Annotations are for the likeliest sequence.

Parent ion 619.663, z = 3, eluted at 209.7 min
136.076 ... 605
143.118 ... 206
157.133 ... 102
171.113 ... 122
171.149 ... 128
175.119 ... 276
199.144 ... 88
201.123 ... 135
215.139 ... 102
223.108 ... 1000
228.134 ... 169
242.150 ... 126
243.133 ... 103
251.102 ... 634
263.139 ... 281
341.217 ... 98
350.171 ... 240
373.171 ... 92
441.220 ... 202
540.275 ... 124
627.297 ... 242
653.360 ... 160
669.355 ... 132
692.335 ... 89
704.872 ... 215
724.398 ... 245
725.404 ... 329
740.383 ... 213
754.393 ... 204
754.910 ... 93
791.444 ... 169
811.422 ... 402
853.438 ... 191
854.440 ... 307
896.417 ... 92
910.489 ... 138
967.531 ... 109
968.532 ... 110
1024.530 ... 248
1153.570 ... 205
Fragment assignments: 136.076 = imm. Y, 143.118 = int VA-CO, 171.113 = int VA, 171.149 = int VV-CO, 175.119 = y1, 199.144 = int VV, 215.139 = int LE-CO, 223.108 = a2, 242.150 = int VAA, 243.133 = int LE, 251.102 = b2, 263.139 = int YV, 341.217 = int VVAA, 350.171 = b3, 441.220 = y3, 627.297 = y4, 669.355 = y11++, 704.872 = y12++, 740.383 = y5, 811.422 = y6, 910.489 = y7, 1024.530 = y8, 1153.570 = y9
Top hit: SYVVAALENVALWHER
Probability correct: 0.99
Molecular formula: C85H129N23O24
Calculated mass: 1855.9581 Da
Matched intensity: 69%
Bond coverage: 12 of 15
Measured neutral mass: 1855.967 Da
Stretches of unproven order: S1-Y2, A6-L7, H14-E15

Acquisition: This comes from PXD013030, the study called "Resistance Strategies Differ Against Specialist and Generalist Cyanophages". The sample: organism: Synechococcus; treatment: cyanophage infection. Digestion of the proteins employed trypsin. Note that the data were acquired on Q Exactive with HCD fragmentation.